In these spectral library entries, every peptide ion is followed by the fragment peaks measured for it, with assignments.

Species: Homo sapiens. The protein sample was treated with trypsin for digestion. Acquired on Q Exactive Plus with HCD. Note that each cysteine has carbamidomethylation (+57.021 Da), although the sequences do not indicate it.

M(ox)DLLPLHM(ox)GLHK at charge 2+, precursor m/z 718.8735
(101.071, 3.3)
(102.055, 11.1)
(110.072, 18.5) H immonium
(120.081, 5.7)
(129.102, 24.2) y1-H2O
(130.050, 2.7)
(130.086, 4.8) y1-NH3
(136.076, 6.4)
(143.118, 3.7)
(147.113, 8.3) y1
(153.102, 2.8)
(156.076, 2.8)
(173.128, 7.5)
(175.119, 8.0)
(183.113, 3.0)
(183.149, 3.6)
(199.071, 4.5) b2-CH4SO
(199.181, 3.0)
(201.105, 4.3)
(201.123, 5.1) int. DL-CO
(203.102, 5.5)
(213.086, 3.3)
(226.156, 2.7)
(229.118, 3.0) int. DL
(231.098, 8.2)
(240.134, 6.1)
(241.082, 8.6)
(244.166, 8.5)
(259.093, 7.3)
(263.069, 51.4) b2
(266.162, 3.4) y2-H2O
(284.124, 4.9)
(284.166, 5.4)
(294.147, 3.8)
(312.155, 18.7) b3-CH4SO
(314.134, 5.9)
(348.159, 8.8) a3
(348.197, 2.7)
(358.138, 7.7)
(370.126, 3.1)
(376.153, 100.0) b3
(413.203, 3.1)
(454.277, 4.7) y4
(474.759, 11.4) y8(2+)
(489.238, 5.6) b4
(537.312, 5.4) y5-CH4SO
(601.335, 8.7)
(602.331, 3.3)
(665.345, 7.7) int. PLHM(ox)GL
(674.378, 7.8) y6-CH4SO
(738.382, 12.6)
(756.414, 3.3)
(787.459, 3.5) y7-CH4SO
(802.399, 6.1)
(820.427, 4.9)
(851.456, 3.3) y7
(866.504, 7.5)
(884.510, 48.9) y8-CH4SO
(930.488, 5.5)
(948.508, 40.7) y8
(997.600, 8.0) y9-CH4SO
(998.578, 3.9)
(1061.577, 5.5)
(1178.561, 3.1)
ID confidence: confident

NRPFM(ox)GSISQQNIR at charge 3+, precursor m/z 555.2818
(101.071, 7.4) Q immonium
(102.055, 12.6)
(105.066, 8.1)
(110.071, 22.4)
(117.066, 7.2)
(120.081, 52.1) F immonium
(129.102, 48.1)
(130.086, 14.6)
(136.075, 28.1)
(147.113, 21.8)
(169.133, 11.7)
(173.129, 9.2)
(175.119, 36.9) y1
(181.061, 8.6)
(183.112, 10.8)
(199.181, 10.0)
(204.134, 7.9)
(207.113, 34.1)
(216.098, 19.9) int. SQ
(230.150, 18.8)
(231.112, 13.4)
(240.134, 9.3) int. GSI-H2O
(249.123, 12.1)
(251.149, 7.4)
(254.125, 14.5) b2-NH3
(258.144, 10.9) int. GSI
(262.085, 12.3)
(271.151, 24.1) b2
(272.172, 16.3)
(288.203, 9.1) y2
(294.148, 21.9)
(294.180, 13.5)
(331.658, 20.4) b5(2+)
(357.688, 8.1)
(360.167, 11.0) b6(2+)
(363.178, 6.9)
(381.172, 8.2)
(394.678, 7.3) b7-H2O(2+)
(401.702, 13.1)
(402.246, 20.5) y3
(405.226, 8.5)
(487.280, 12.1) a4
(490.301, 11.8)
(491.253, 14.8)
(491.306, 27.1)
(515.274, 33.6) b4
(523.315, 11.6)
(530.303, 38.2) y4
(641.332, 12.8) y5-NH3
(658.363, 30.2) y5
(662.304, 13.5) b5
(714.374, 10.7)
(719.326, 16.7) b6
(728.365, 16.9) y6-NH3
(742.362, 12.5) b7-CH4SO
(745.394, 100.0) y6
(788.349, 21.5) b7-H2O
(802.390, 12.6)
(806.363, 33.6) b7
(827.447, 10.1)
(858.479, 27.3) y7
(876.397, 7.0)
(891.448, 13.0)
(1002.520, 12.6)
ID confidence: confident

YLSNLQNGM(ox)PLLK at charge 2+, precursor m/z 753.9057
(101.071, 9.8) Q immonium
(110.072, 21.2)
(120.081, 20.5)
(127.087, 6.7)
(129.102, 45.9) y1-H2O
(130.086, 14.6) y1-NH3
(136.076, 100.0) Y immonium
(141.103, 9.0)
(147.113, 26.4) y1
(157.134, 7.9)
(159.091, 7.4)
(169.097, 13.0)
(173.128, 7.7) int. LS-CO
(175.119, 9.3)
(183.149, 7.2) int. PL-CO
(185.129, 11.5)
(185.165, 23.3)
(186.123, 61.8)
(199.180, 6.6)
(200.139, 8.8) int. NL-CO
(201.123, 7.4) int. LS
(202.082, 19.1) int. SN
(211.144, 8.9) int. PL
(213.159, 20.0)
(214.119, 28.4)
(228.134, 8.9) int. NL
(249.160, 77.6) a2
(260.197, 16.6) y2
(277.154, 27.9) b2
(315.165, 15.8) int. LSN
(317.221, 5.9)
(328.162, 17.8)
(346.177, 6.6) b3-H2O
(364.185, 7.0) b3
(427.232, 5.6)
(433.208, 8.1)
(440.216, 12.2)
(460.218, 5.6) b4-H2O
(470.334, 48.9) y4
(546.291, 7.0)
(553.296, 5.8)
(591.311, 5.9) b5
(610.395, 9.7) y6-CH4SO
(674.393, 16.1) y6
(690.355, 7.8)
(724.439, 18.3) y7-CH4SO
(788.435, 21.9) y7
(789.427, 6.8)
(835.468, 15.6)
(852.489, 8.1) y8-CH4SO
(899.468, 13.6) y8-NH3
(900.458, 7.9)
(916.497, 14.0) y8
(917.478, 6.0)
(951.459, 6.9)
(965.577, 11.6) y9-CH4SO
(1029.563, 6.7) y9
(1062.498, 6.9)
(1079.565, 6.2)
(1149.612, 5.6)
(1166.660, 17.7) y11-CH4SO
(1167.643, 6.6)
(1230.646, 9.1) y11
(1292.626, 7.1)
ID confidence: confident

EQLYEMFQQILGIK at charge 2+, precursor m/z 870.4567
(101.071, 15.0) Q immonium
(102.055, 10.4) a1
(110.072, 21.1)
(120.081, 54.2) F immonium
(129.066, 34.4)
(129.102, 26.6) y1-H2O
(130.086, 15.1) y1-NH3
(136.076, 41.0) Y immonium
(147.076, 15.8)
(147.113, 49.3) y1
(171.113, 10.4) int. LG
(175.119, 8.9)
(199.180, 7.7)
(201.122, 8.7)
(212.102, 13.3)
(214.154, 8.6) int. QL-CO
(223.072, 10.1)
(228.052, 9.1)
(240.098, 100.0) b2-H2O
(241.080, 9.4) b2-NH3
(242.150, 11.3) int. QL
(249.160, 16.9) int. LY-CO
(257.124, 12.5) int. QQ
(258.108, 77.1) b2
(260.196, 15.6) y2
(276.133, 11.9) int. FQ
(277.154, 16.5) int. LY
(284.197, 9.1) int. ILG
(293.113, 31.5) int. YE
(299.173, 8.4)
(317.217, 40.4) y3
(325.188, 30.1)
(329.146, 8.3)
(333.123, 8.1)
(353.181, 62.0) b3-H2O
(371.191, 29.4) b3
(395.233, 8.1)
(404.193, 11.6) int. FQQ
(406.196, 8.9) int. LYE
(430.303, 32.2) y4
(488.246, 8.3)
(508.244, 8.4)
(516.244, 16.4) b4-H2O
(543.383, 21.9) y5
(549.314, 10.6)
(645.285, 13.2) b5-H2O
(646.273, 7.6) b5-NH3
(654.413, 10.8) y6-NH3
(671.445, 12.2) y6
(764.386, 8.8)
(774.395, 8.0)
(799.494, 18.4) y7
(946.571, 38.8) y8
(1034.457, 10.7)
(1077.620, 33.3) y9
(1078.602, 21.3)
(1092.566, 7.9)
(1136.578, 11.3)
(1206.637, 17.4) y10
(1207.644, 22.4) y10 isotope
(1369.687, 19.9)
(1370.714, 15.6)
(1482.785, 9.9) y12
(1483.777, 9.9) y12 isotope
ID confidence: confident

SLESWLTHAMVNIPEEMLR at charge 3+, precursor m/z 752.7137
(104.053, 4.9) M immonium
(110.072, 10.2) H immonium
(116.071, 5.6)
(120.081, 30.6)
(129.102, 9.4)
(130.074, 4.7)
(130.086, 7.1)
(136.076, 9.2)
(143.081, 14.3)
(147.112, 8.8)
(157.134, 5.3)
(159.092, 7.0) W immonium
(169.133, 4.8)
(171.076, 10.8)
(173.128, 61.5) a2
(175.119, 13.5) y1
(183.113, 4.7) b2-H2O
(189.087, 5.8)
(191.085, 8.3)
(197.128, 7.1) int. LT-H2O
(199.108, 4.5) int. PE-CO
(200.139, 7.9) int. NI-CO
(201.123, 23.2) b2
(215.139, 4.5) int. LT
(219.079, 8.7)
(227.102, 6.1) int. PE
(228.134, 8.3) int. NI
(242.113, 8.6)
(260.196, 5.2)
(275.081, 5.1)
(308.105, 4.8)
(330.167, 4.8) b3
(336.166, 4.9)
(356.143, 5.1) int. PEE
(387.694, 19.3) y6(2+)
(419.241, 6.0) y3
(475.261, 7.1)
(521.307, 5.7)
(548.283, 9.9) y4
(612.318, 11.1)
(655.301, 5.1)
(677.330, 11.6) y5
(687.911, 12.8)
(725.408, 7.5)
(738.374, 8.1)
(774.381, 100.0) y6
(838.487, 5.1)
(863.461, 6.8)
(955.471, 5.1) y16-NH3(2+)
(966.551, 9.9)
(1001.504, 10.7) y8
(1025.502, 11.2) b9
(1065.615, 7.4)
(1079.536, 5.0)
(1100.565, 5.0) y9
(1156.543, 8.1) b10
(1157.530, 6.0)
(1231.591, 6.1)
(1255.598, 5.8) b11
(1302.629, 5.4) y11
(1369.651, 8.0) b12
(1370.629, 5.3)
(1374.816, 8.8)
(1375.794, 6.5)
ID confidence: confident